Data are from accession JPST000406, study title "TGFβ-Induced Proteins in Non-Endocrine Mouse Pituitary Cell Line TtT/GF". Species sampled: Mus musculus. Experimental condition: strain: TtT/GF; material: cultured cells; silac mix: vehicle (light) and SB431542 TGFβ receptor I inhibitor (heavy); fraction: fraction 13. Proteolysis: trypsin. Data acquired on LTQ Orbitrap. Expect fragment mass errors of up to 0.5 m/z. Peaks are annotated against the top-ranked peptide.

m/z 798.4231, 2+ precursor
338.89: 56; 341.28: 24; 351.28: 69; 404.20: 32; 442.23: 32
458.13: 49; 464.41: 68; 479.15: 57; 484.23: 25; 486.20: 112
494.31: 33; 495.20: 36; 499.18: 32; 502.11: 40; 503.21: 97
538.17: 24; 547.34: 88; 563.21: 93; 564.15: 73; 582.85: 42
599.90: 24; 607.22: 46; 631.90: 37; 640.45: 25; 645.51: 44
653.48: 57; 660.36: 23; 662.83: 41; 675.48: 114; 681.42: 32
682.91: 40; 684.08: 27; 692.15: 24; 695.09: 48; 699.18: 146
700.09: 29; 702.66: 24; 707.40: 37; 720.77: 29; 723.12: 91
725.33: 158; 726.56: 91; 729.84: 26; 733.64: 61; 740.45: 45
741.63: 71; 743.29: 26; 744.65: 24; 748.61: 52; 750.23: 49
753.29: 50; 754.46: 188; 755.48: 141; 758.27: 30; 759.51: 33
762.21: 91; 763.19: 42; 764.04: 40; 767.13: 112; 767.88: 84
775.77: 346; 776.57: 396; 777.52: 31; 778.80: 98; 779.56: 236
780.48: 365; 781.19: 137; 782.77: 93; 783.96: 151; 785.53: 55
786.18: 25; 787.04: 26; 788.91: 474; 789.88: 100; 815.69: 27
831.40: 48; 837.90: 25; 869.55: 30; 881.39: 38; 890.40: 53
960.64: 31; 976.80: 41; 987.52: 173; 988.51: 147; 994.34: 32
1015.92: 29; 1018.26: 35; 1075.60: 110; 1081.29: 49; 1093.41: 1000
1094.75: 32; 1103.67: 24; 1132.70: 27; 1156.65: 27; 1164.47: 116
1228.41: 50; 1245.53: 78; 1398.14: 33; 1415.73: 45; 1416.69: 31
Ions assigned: 351.28 is y3, 563.21 is y5, 723.12 is y6, 881.39 is y8, 1093.41 is y10, 547.34 is y10^2+, 1164.47 is y11, 675.48 is y13^2+, 503.21 is b5, 1245.53 is b12, 486.20 is b5-NH3, 1228.41 is b12-NH3
Match: VFANAPDSAC(cam)VIGLR(+6) - almost certain, 99%
Modifications: carbamidomethylation on C10 and a heavy SILAC label on R15; Formula: C63[13C]6H112N20O21S; Matched intensity: 23%; Bond coverage: 7 of 14; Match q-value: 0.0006; From protein: ATP-dependent 6-phosphofructokinase, liver type (Pfkl, P12382); Residues: 699-713; Measured neutral mass: 1594.832 Da; Stretches of unproven order: V1-F2, A3-N4, P6-D7, S8-A9, V11-I12, G13-R15